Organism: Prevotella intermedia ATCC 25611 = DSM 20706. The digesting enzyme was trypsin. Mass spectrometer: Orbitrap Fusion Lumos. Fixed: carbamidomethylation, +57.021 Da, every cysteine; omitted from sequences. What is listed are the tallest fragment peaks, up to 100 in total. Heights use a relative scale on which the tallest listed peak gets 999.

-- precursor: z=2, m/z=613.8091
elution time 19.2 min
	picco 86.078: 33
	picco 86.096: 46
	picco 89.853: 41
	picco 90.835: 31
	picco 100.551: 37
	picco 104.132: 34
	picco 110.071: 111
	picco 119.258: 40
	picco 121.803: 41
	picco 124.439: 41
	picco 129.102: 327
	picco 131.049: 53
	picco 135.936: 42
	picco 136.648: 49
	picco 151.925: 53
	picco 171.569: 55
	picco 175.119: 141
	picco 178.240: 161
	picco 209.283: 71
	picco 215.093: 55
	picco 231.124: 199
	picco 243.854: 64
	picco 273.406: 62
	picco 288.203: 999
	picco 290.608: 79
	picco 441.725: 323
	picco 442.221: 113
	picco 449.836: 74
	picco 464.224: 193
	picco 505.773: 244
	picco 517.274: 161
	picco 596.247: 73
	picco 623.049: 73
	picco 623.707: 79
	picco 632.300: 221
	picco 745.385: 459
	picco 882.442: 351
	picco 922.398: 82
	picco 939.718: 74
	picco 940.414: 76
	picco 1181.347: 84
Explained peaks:
175.119 y(1)
288.203 y(2)
517.274 y(4)
632.300 y(5)
745.385 y(6)
882.442 y(7)
441.725 y(7)^2
505.773 y(8)^2
464.224 b(4)-H2O
922.398 b(8)-NH3
86.096 L/I immonium
110.071 H immonium
Rank 1: TDKHLDNDIR
Assignment confidence: confident
PTMs: none
Chemical formula: C50H83N17O19
Mass error: -1.2 ppm
Explained intensity: 60%
Cleavages seen: 7 of 9
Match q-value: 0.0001
Organism: Prevotella intermedia
Order not fixed by the main ion series: T1-D2, N7-D8